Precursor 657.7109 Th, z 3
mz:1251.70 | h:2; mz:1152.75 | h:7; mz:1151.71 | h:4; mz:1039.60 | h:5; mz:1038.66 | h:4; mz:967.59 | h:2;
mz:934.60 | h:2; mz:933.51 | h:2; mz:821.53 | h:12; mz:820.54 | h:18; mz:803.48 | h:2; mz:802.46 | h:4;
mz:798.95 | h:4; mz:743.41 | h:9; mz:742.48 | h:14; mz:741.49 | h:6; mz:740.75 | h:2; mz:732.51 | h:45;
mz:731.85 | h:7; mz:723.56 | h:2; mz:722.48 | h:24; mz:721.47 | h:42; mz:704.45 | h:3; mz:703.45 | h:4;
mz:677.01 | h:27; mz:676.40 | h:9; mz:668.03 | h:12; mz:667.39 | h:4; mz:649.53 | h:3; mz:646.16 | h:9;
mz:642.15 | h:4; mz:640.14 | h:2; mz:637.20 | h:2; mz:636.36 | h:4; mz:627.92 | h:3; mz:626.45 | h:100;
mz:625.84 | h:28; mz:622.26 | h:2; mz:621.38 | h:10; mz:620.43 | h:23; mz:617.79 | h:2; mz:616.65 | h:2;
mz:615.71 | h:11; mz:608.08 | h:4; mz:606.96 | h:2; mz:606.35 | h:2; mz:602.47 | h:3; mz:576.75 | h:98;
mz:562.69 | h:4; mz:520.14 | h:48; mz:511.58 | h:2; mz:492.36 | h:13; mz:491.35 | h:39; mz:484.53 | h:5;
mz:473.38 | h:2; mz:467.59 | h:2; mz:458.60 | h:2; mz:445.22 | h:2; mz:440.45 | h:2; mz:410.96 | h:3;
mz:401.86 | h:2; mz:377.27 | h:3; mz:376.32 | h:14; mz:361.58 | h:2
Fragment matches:
m/z 376.32: y1 +K[+229.1629]
m/z 491.35: y2 +D
m/z 620.43: y3 +E
m/z 721.47: y4 +T
m/z 820.54: y5 +V
m/z 410.96: y5^2
m/z 933.51: y6 +I
m/z 615.71: y9^2 +PQA
m/z 440.45: b2 +[+229.1629]-PL
m/z 742.48: b5 +SSQ
m/z 967.59: b7 +PQ
m/z 484.53: b7^2
m/z 1038.66: b8 +A
m/z 520.14: b8^2
m/z 1151.71: b9 +I
m/z 576.75: b9^2
m/z 625.84: b10^2 +V
m/z 676.40: b11^2 +T
m/z 473.38: y2-18
m/z 602.47: y3-18
m/z 703.45: y4-18
m/z 802.46: y5-18
m/z 377.27: y1 iso1
m/z 492.36: y2 iso1
m/z 621.38: y3 iso1
m/z 722.48: y4 iso1
Leading candidate: [+229.1629]-PLSSQPQAIVTEDK[+229.1629]
Reliability: 99%
Chemical formula: C81[13C]8H149N19[15N]2O28
Monoisotopic mass: 1970.1090 Da
Matched intensity: 58%
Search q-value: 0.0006
Observed mass: 1970.111 Da
Residues whose order the peaks leave open: P1-L2, S3-Q5, P6-Q7

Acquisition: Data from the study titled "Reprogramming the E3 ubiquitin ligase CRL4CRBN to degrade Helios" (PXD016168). Taxon: Homo sapiens. Sample conditions: run type: fraction series; strain: Jurkat; material: cells; health: T-cell acute lymphoblastic leukemia cell line; time: 4 hours; tmt channels: vehicle (DMSO) x3, ALV1 1 µM, ALV2 1 µM; fraction: 8. Proteolytic enzyme: trypsin. Acquisition details: instrument Orbitrap Fusion Lumos, fragmentation CID. Fragment tolerance: 0.5 m/z.